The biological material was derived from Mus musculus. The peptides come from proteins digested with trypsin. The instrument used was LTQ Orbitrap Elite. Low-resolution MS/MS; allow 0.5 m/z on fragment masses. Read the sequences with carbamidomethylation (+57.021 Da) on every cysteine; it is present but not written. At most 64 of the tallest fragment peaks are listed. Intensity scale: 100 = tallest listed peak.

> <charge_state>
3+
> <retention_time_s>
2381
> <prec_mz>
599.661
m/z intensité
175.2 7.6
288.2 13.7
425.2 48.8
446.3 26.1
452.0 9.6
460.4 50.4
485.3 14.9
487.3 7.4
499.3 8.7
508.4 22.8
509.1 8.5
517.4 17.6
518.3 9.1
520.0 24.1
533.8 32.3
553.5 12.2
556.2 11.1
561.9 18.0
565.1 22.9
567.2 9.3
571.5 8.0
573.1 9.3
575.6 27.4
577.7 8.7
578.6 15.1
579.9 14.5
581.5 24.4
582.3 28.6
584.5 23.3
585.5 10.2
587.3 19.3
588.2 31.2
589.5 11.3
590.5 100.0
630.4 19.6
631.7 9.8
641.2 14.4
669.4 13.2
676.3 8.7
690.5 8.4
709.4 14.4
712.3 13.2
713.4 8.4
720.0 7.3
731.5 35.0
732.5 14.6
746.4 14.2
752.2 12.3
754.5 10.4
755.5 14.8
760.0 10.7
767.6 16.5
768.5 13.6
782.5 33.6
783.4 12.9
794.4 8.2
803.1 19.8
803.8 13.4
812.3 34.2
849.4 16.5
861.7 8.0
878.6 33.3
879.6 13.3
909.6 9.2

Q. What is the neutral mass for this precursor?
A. Computed: 1795.961 Da. Method: (m/z − 1.00728) × 3.

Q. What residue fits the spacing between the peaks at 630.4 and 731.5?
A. The gap is 101.1, which matches threonine (T), residue mass 101.0.

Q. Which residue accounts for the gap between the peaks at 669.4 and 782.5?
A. A difference of 113.1 is observed; it matches leucine or isoleucine (L/I), residue mass 113.1.

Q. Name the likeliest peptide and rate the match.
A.
1. NFNRHLHFTLVKDR: very high, 99%

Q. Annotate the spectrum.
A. 460.4 b7^2+, 731.5 y6, 812.3 b13^2+, 782.5 b6, 878.6 y7, 533.8 b8^2+, 584.5 b9^2+, 565.1 y9^2+, 508.4 y8^2+, 630.4 y5, 517.4 y4, 732.5 y6 iso1, 641.2 b10^2+, 879.6 y7 iso1, 669.4 b5, 783.4 b6 iso1, 754.5 b12^2+ or a6, 499.3 y4-18 or y8-18^2+, 690.5 b11^2+, 861.7 y7-17, 175.2 y1

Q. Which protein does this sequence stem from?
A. Glycogen phosphorylase, muscle form (Pygm, Q9WUB3), residues 31 to 44; it is shared, with other genes numbering 1.

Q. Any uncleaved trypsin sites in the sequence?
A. 2, located after R4 and K12.

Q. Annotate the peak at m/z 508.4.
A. Identity of m/z 508.4: y8^2+ - the last 8 residues (HFTLVKDR), charge 2+.